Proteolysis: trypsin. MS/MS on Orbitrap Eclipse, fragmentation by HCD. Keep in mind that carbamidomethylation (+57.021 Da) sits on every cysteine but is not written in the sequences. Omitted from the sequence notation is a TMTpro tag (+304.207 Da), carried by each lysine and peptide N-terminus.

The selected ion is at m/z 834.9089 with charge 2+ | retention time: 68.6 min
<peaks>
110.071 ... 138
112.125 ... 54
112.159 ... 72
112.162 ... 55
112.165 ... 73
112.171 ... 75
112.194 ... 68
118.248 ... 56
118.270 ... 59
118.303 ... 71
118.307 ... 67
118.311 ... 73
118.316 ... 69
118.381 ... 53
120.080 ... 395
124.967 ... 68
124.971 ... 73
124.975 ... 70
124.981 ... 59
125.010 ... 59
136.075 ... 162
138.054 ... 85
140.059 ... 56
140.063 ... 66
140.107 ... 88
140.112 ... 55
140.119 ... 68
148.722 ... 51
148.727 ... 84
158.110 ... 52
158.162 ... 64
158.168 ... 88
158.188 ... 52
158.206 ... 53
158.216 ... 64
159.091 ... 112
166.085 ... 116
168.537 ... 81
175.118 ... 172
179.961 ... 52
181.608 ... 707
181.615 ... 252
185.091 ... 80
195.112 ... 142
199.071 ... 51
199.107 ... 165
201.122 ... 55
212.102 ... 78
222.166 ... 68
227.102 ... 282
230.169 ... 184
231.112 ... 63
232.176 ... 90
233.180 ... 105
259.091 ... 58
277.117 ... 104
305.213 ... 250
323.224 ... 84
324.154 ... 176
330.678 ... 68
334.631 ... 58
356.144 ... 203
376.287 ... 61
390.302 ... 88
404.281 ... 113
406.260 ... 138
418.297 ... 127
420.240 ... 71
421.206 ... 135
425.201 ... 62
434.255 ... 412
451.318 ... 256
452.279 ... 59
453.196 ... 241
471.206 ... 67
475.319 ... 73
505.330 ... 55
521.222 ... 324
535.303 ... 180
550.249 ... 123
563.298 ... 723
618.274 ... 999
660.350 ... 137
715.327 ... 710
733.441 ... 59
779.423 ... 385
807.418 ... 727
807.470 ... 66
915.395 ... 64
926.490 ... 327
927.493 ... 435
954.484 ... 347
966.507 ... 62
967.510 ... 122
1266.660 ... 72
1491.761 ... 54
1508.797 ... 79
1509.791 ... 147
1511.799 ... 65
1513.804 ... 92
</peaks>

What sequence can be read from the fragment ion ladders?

The precursor is at m/z 834.9089, its charge is 2+, and its neutral mass is 1667.803 Da.

Take water plus a proton (19.018) as the start and read the y series from the C-terminus:
y1 166.085: +147.067 = F
y? 521.222: +355.137 = a gap of unknown composition
y? 618.274: +97.052 = P
y? 715.327: +97.053 = P
Between the last y ion and the whole peptide (MH+): 953.48 = a gap of unknown composition

b series (read from the N-terminus; start 1.007, a proton):
b1 434.255: +433.248 = E with the terminal +304.21
b2 563.298: +129.043 = E
b3 660.350: +97.052 = P
b4 807.418: +147.068 = F
b5 954.484: +147.066 = F

Together the steps give EEPFFPP[355.137 Da]F, with each open stretch written as its mass.

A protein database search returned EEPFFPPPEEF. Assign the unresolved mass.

- PEE: calculated 355.138, observed 355.137
The peptide's calculated mass is 1667.804 Da.

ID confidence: 99%
What each peak is: imm. F = 120.08 | y1 = 166.09 | y2-H2O = 277.12 | intact tag = 305.21 | PPE internal = 324.15 | PEE internal = 356.14 | a1 = 406.26 | PPPE internal = 421.21 | b1 = 434.26 | PPEE internal = 453.20 | y4 = 521.22 | a2 = 535.30 | PPPEE internal = 550.25 | b2 = 563.30 | y5 = 618.27 | b3 = 660.35 | y6 = 715.33 | a4 = 779.42 | b4 = 807.42 | a5 = 926.49 | b5 = 954.48